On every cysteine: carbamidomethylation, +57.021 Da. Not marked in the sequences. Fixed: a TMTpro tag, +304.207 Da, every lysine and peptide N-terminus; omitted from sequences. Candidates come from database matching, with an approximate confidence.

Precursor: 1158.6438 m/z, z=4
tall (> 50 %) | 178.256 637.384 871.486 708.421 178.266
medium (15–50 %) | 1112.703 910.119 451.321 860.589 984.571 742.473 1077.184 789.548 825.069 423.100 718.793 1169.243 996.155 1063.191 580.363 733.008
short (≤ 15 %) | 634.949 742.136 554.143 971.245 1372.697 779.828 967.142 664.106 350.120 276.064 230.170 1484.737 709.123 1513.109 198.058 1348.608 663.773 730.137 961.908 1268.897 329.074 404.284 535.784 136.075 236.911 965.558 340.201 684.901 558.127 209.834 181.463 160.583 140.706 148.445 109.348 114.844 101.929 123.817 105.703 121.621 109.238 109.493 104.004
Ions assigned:
136.08: imm Y
276.06: internal CD
350.12: internal AMM[Oxidation]
404.28: b1
423.10: internal M[Oxidation]CD
451.32: y1
554.14: internal MM[Oxidation]CD
580.36: y2
634.95: b3^2+
637.38: y3
664.11: b11^3+
708.42: y4
733.01: b5^2+
742.14: b13^3+
742.47: b13^3+ isotope
779.83: b14^3+
789.55: b6^2+
825.07: b7^2+
860.59: b8^2+
871.49: y5
910.12: b9^2+
967.14: b10^2+
984.57: y6
1077.18: b12^2+
1112.70: b13^2+
1169.24: b14^2+
1268.90: b3
1372.70: y9
Call: VKKPVIAAVNGYALGGGCELAMM[Oxidation]CDIIYAGEK
Certainty: 0.55
Close rivals: VKKPVIAAVNGYALGGGCELAM[Oxidation]MCDIIYAGEK (0.45)
Positional isomers that this scan does not fully resolve.
Source protein: Enoyl-CoA hydratase, mitochondrial (Echs1, Q8BH95)
Taxon: Mus musculus

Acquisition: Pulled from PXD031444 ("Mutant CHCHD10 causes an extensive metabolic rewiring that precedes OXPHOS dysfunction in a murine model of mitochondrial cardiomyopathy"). The origin of the sample is Mus musculus. Sample details: material: heart. The sample was digested using trypsin. Fragmentation by HCD; spectra measured on Orbitrap Fusion Lumos.